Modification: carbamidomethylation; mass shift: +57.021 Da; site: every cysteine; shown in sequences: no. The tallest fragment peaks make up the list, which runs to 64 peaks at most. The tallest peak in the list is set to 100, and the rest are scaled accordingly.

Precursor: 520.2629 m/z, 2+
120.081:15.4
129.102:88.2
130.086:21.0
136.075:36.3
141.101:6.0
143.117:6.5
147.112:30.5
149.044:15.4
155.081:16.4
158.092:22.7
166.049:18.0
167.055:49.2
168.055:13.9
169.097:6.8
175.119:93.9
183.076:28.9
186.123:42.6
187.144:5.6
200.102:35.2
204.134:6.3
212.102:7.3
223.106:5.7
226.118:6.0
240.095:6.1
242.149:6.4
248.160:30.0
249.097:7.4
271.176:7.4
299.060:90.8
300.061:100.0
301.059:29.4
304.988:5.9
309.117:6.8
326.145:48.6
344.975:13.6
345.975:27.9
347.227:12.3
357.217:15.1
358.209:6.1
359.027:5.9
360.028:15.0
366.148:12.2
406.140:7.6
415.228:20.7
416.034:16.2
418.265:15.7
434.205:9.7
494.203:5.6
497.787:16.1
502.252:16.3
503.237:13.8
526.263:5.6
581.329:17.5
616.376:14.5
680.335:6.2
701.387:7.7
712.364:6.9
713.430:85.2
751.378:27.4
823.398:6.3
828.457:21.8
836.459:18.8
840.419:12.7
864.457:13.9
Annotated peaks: 147.112: y1 +K | 248.160: y2 +T | 347.227: y3 +V | 418.265: y4 +A | 581.329: y5 +Y | 712.364: y6 +M | 840.419: y7 +Q | 200.102: b2 +AQ | 129.102: y1-H2O | 130.086: y1-NH3 | 823.398: y7-NH3 | 183.076: b2-NH3 | 136.075: immonium Y
Leading candidate: AQQMYAVTK, high
Modified residues: none
Calculated monoisotopic mass: 1038.5168 Da
From protein: DNA polymerase subunit gamma-1 (Polg, P54099)
Residues: 961-969
Taxon: Mus musculus
Neutral mass: 1038.511 Da

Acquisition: The sample derives from Mus musculus. Conditions of this sample: material: male germ cells; fraction: fraction 3. Digestion enzyme: trypsin. Data were collected with HCD fragmentation on Q Exactive HF.